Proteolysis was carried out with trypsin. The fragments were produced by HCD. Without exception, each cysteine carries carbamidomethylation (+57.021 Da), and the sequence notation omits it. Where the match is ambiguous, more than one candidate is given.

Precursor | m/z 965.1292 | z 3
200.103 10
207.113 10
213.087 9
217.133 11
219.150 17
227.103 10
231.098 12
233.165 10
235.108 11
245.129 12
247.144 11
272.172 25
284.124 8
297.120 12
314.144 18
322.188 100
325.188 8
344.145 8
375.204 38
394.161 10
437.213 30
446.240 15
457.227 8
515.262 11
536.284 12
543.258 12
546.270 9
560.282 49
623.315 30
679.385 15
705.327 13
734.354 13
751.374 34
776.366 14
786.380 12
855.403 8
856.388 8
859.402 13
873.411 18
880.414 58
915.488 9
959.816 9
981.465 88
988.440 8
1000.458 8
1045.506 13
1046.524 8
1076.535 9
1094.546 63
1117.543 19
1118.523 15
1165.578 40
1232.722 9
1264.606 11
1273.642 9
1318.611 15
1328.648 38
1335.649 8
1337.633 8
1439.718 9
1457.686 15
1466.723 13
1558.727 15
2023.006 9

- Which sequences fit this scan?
  FVQANPESPFFATEYALTEQSVDFR (almost certain)

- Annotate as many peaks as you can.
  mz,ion
322.188,y2
981.465,y8
1094.546,y9
880.414,y7
560.282,b5
1165.578,y10
1328.648,y11
375.204,b3
751.374,y6
437.213,y3
623.315,y5
1117.543,b10
314.144,int(QAN)
873.411,b8
219.150,a2
1558.727,y13
1318.611,b12-NH3
446.240,b4
1457.686,y12
1045.506,y18-H2O²⁺
734.354,y6-NH3
705.327,int(PESPFF)
245.129,int(PF)
536.284,y4
543.258,b5-NH3
231.098,int(TE)
786.380,b7
217.133,int(PF-CO)
235.108,int(YA)
1264.606,b11
247.144,b2
227.103,int(PE)
200.103,int(QA)
207.113,int(YA-CO)
394.161,int(TEY)
213.087,int(TE-H2O)
1076.535,y9-H2O
855.403,b8-H2O
856.388,b8-NH3
1335.649,b12

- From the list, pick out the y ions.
  y2, y3, y4, y5, y6, y7, y8, y9, y10, y11, y12 and y13.

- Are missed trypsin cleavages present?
  No missed sites.